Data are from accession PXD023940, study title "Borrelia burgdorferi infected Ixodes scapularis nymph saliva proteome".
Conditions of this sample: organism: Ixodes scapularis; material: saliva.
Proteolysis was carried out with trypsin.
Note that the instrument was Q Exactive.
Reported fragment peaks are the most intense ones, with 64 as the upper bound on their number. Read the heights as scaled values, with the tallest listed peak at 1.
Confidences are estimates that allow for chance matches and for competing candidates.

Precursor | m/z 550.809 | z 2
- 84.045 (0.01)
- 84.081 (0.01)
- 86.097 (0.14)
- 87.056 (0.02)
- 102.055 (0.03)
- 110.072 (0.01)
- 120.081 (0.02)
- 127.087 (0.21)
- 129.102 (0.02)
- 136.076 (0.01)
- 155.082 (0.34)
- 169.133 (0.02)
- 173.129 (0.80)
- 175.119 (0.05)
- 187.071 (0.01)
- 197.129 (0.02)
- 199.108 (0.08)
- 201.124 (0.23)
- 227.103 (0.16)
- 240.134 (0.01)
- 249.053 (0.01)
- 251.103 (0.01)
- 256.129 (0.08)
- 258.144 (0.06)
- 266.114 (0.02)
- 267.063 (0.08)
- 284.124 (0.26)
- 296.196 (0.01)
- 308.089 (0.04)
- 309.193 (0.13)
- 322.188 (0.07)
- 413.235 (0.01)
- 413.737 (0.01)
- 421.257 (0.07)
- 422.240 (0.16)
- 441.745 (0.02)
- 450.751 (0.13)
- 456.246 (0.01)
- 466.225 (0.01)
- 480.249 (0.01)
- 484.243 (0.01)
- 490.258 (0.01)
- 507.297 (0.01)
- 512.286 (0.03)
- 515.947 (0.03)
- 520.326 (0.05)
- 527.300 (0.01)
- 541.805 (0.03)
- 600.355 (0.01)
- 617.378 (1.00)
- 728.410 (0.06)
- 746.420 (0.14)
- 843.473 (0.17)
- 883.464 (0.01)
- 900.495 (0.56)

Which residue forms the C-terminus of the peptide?
R, arginine.

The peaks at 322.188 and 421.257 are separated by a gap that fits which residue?
The distance between the peaks is 99.069, which fits the residue mass of valine (V), 99.068.

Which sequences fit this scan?
SLGPEPVVFR
Confidence in the match: 99%
Also possible: none

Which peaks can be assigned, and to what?
84.045: imm(E-H2O), 86.097: imm(L/I), 102.055: imm(E), 120.081: imm(F), 127.087: internal GP-CO, 155.082: internal GP, 169.133: internal PV-CO, 173.129: a2, 175.119: y1, 197.129: internal PV, 199.108: internal PE-CO, 201.124: b2, 227.103: internal PE, 240.134: b3-H2O, 258.144: b3, 266.114: internal GPE-H2O, 284.124: internal GPE, 296.196: internal PVV, 309.193: y5 2+, 322.188: y2, 413.235: y7-H2O 2+, 421.257: y3, 422.240: y7 2+, 441.745: y8-H2O 2+, 450.751: y8 2+, 456.246: a5, 466.225: b5-H2O, 484.243: b5, 507.297: y9 2+, 520.326: y4, 541.805: prec-H2O 2+, 600.355: y5-NH3, 617.378: y5, 728.410: y6-H2O, 746.420: y6, 843.473: y7, 883.464: y8-NH3, 900.495: y8

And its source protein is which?
Putative serine proteinase inhibitor (A0A4D5RGN0, Ixodes scapularis), residues 357 to 366; it is shared, with other genes numbering 1.

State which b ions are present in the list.
b2, b3 and b5.

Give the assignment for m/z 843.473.
At m/z 843.473 the ion is y7, which denotes the last 7 residues (PEPVVFR), charge 1+.

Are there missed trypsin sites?
None.